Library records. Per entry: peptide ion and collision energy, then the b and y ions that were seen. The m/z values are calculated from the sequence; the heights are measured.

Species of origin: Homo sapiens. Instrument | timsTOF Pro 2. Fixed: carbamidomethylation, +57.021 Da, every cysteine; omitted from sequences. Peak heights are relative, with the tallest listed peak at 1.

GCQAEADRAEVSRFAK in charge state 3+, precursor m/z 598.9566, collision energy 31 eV
<peaks>
mz[218.059]=0.203 [b2]
mz[346.118]=0.313 [b3]
mz[417.155]=0.537 [b4]
mz[418.735]=0.394 [y7^2+]
mz[454.253]=0.415 [y8^2+]
mz[532.304]=0.573 [y9^2+]
mz[546.198]=0.297 [b5]
mz[589.817]=0.219 [y10^2+]
mz[608.352]=0.398 [y5]
mz[625.336]=0.496 [y11^2+]
mz[689.857]=0.764 [y12^2+]
mz[707.420]=0.260 [y6]
mz[725.376]=1.000 [y13^2+]
mz[789.405]=0.634 [y14^2+]
mz[824.878]=0.484 [b15^2+]
mz[836.462]=0.370 [y7]
mz[907.500]=0.053 [y8]
mz[1088.443]=0.187 [b10]
</peaks>

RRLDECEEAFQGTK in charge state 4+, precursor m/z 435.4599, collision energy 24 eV
<peaks>
mz[248.160]=0.407 [y2]
mz[305.182]=0.324 [y3]
mz[415.701]=0.087 [b6^2+]
mz[433.241]=0.581 [y4]
mz[480.222]=1.000 [b7^2+]
mz[544.743]=0.747 [b8^2+]
mz[580.262]=0.783 [b9^2+]
mz[580.309]=0.265 [y5]
mz[651.346]=0.593 [y6]
mz[653.796]=0.522 [b10^2+]
mz[746.336]=0.383 [b12^2+]
mz[780.389]=0.470 [y7]
</peaks>

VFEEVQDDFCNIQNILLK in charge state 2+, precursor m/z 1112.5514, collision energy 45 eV
<peaks>
mz[373.281]=0.947 [y3]
mz[486.365]=1.000 [y4]
mz[505.229]=0.788 [b4]
mz[604.298]=0.965 [b5]
mz[728.466]=0.690 [y6]
mz[841.551]=0.655 [y7]
mz[847.383]=0.602 [b7]
mz[962.410]=0.425 [b8]
mz[1109.479]=0.425 [b9]
mz[1115.624]=0.814 [y9]
mz[1262.693]=0.761 [y10]
mz[1383.552]=0.186 [b11]
</peaks>

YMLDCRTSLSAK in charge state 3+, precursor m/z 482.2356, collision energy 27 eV
<peaks>
mz[295.111]=0.397 [b2]
mz[305.182]=0.156 [y3]
mz[408.195]=0.027 [b3]
mz[418.266]=0.284 [y4]
mz[420.181]=0.225 [b6^2+]
mz[461.742]=0.445 [y8^2+]
mz[519.256]=0.727 [y9^2+]
mz[575.798]=1.000 [y10^2+]
mz[641.318]=0.710 [y11^2+]
mz[922.477]=0.147 [y8]
mz[1027.434]=0.110 [b8]
mz[1037.504]=0.223 [y9]
mz[1140.518]=0.223 [b9]
mz[1150.589]=0.225 [y10]
</peaks>

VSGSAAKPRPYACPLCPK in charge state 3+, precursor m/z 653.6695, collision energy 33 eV
<peaks>
mz[244.166]=0.356 [y2]
mz[331.161]=0.546 [b4]
mz[473.235]=0.491 [b6]
mz[476.272]=0.061 [b10^2+]
mz[553.262]=1.000 [y9^2+]
mz[614.333]=0.374 [y5]
mz[631.313]=0.785 [y10^2+]
mz[743.887]=0.650 [y12^2+]
mz[779.405]=0.650 [y13^2+]
mz[858.421]=0.638 [b16^2+]
mz[886.950]=0.564 [y16^2+]
mz[930.466]=0.699 [y17^2+]
mz[1105.517]=0.055 [y9]
</peaks>

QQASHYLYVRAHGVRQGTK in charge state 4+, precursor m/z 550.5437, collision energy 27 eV
<peaks>
mz[414.704]=1.000 [b7^2+]
mz[552.253]=0.564 [b5]
mz[589.342]=0.677 [y5]
mz[604.852]=0.363 [y11^2+]
mz[686.384]=0.605 [y12^2+]
mz[688.410]=0.847 [y6]
mz[742.926]=0.573 [y13^2+]
mz[805.913]=0.645 [b14^2+]
mz[824.458]=0.669 [y14^2+]
mz[1317.670]=0.508 [b11]
</peaks>

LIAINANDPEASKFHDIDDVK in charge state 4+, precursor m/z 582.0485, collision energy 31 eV
<peaks>
mz[227.175]=0.346 [b2]
mz[246.181]=0.366 [y2]
mz[298.213]=0.332 [b3]
mz[361.208]=0.253 [y3]
mz[411.297]=0.425 [b4]
mz[421.206]=0.274 [y7^2+]
mz[476.235]=1.000 [y4]
mz[494.740]=0.414 [y8^2+]
mz[525.340]=0.476 [b5]
mz[558.788]=0.401 [y9^2+]
mz[589.319]=0.253 [y5]
mz[596.377]=0.308 [b6]
mz[602.304]=0.380 [y10^2+]
mz[637.822]=0.322 [y11^2+]
mz[669.357]=0.442 [b13^2+]
mz[702.344]=0.322 [y12^2+]
mz[704.346]=0.305 [y6]
mz[710.420]=0.236 [b7]
mz[742.891]=0.346 [b14^2+]
mz[750.870]=0.575 [y13^2+]
mz[808.384]=0.315 [y14^2+]
mz[825.446]=0.343 [b8]
mz[841.405]=0.356 [y7]
mz[865.405]=0.479 [y15^2+]
mz[900.924]=0.456 [y16^2+]
mz[925.476]=0.164 [b17^2+]
mz[957.945]=0.407 [y17^2+]
mz[988.473]=0.130 [y8]
mz[1014.487]=0.387 [y18^2+]
mz[1040.503]=0.199 [b19^2+]
mz[1116.568]=0.195 [y9]
mz[1203.600]=0.110 [y10]
mz[1274.638]=0.216 [y11]
mz[1403.680]=0.144 [y12]
</peaks>

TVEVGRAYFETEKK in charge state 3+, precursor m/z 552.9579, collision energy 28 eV
<peaks>
mz[330.166]=0.075 [b3]
mz[429.234]=0.072 [b4]
mz[486.256]=0.142 [b5]
mz[505.298]=0.089 [y4]
mz[512.267]=0.100 [b9^2+]
mz[614.820]=0.120 [y10^2+]
mz[627.312]=0.132 [b11^2+]
mz[634.341]=0.043 [y5]
mz[664.354]=0.095 [y11^2+]
mz[713.394]=0.078 [b7]
mz[728.875]=1.000 [y12^2+]
mz[778.409]=0.132 [y13^2+]
mz[781.409]=0.050 [y6]
mz[876.457]=0.064 [b8]
mz[1023.526]=0.033 [b9]
</peaks>